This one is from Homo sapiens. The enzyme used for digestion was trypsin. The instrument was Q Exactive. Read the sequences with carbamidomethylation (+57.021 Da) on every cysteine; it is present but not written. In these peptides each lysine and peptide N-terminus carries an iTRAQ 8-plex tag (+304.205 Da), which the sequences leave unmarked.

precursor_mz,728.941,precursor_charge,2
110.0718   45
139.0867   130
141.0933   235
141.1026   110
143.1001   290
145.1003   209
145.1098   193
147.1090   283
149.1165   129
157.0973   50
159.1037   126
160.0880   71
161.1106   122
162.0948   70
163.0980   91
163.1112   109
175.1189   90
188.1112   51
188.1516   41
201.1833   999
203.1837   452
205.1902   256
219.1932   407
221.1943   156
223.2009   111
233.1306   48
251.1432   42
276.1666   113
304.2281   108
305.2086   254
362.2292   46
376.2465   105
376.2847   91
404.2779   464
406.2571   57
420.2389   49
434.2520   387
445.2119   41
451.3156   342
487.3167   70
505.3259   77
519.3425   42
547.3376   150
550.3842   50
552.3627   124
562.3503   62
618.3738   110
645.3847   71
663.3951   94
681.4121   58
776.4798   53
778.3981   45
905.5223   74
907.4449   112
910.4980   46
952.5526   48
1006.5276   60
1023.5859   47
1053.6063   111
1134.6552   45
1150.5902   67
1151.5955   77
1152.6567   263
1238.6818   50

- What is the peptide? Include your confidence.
  VTGTLETK
Est. probability: 99%
Competing matches: none in contention

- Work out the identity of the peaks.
  404.2779: b(1)
451.3156: y(1)
305.2086: whole tag
552.3627: y(2)
1053.6063: y(7)
663.3951: b(4)
376.2847: a(1)
505.3259: b(2)
905.5223: b(6)
645.3847: b(4)-H2O
487.3167: b(2)-H2O
562.3503: b(3)
681.4121: y(3)
776.4798: b(5)
952.5526: y(6)

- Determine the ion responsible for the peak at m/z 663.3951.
  m/z 663.3951, ion b(4), the first 4 residues (VTGT), charge 1+.

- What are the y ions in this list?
  y1, y2, y3, y6 and y7.

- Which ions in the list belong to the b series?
  b1, b2, b3, b4, b5 and b6.

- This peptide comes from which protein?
  Non-selective voltage-gated ion channel VDAC2 (VDAC2, P45880), residues 65 to 72.